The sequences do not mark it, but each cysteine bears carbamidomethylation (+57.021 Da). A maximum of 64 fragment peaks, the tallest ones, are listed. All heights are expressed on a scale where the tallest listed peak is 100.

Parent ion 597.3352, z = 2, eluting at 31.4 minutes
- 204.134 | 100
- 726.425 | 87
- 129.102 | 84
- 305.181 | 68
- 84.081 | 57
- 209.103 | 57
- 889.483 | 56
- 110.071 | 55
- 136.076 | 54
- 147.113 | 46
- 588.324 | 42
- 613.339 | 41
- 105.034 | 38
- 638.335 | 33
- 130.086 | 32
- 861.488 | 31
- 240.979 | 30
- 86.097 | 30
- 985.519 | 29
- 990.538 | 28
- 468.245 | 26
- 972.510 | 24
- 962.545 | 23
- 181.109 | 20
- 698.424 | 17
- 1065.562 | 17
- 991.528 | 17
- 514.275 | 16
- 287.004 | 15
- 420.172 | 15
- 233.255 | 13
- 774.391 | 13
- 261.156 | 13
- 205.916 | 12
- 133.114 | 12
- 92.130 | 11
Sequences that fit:
#1 TRQQVLYTGK, 99%
Mods: none | Formula: C52H88N16O16 | Mass error: -0.5 ppm | Measured neutral mass: 1192.656 Da | Order taken from the database: T1-Q4
Peak labels: imm(K-NH3) 84.081, imm(L/I) 86.097, y1-H2O+ 129.102, y1-NH3+ 130.086, imm(Y) 136.076, y1+ 147.113, y2+ 204.134, y3+ 305.181, y4+ 468.245, b4+ 514.275, precursor-H2O++ 588.324, b5+ 613.339, b6+ 726.425, a7+ 861.488, b7+ 889.483, a8+ 962.545, b8-H2O+ 972.510, b8+ 990.538

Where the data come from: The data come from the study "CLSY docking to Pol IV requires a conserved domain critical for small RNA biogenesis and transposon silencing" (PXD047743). organism=Arabidopsis thaliana. Recorded for this sample: material: flowers, immunoprecipitated. The protein sample was treated with trypsin for digestion. Instrument: Q Exactive.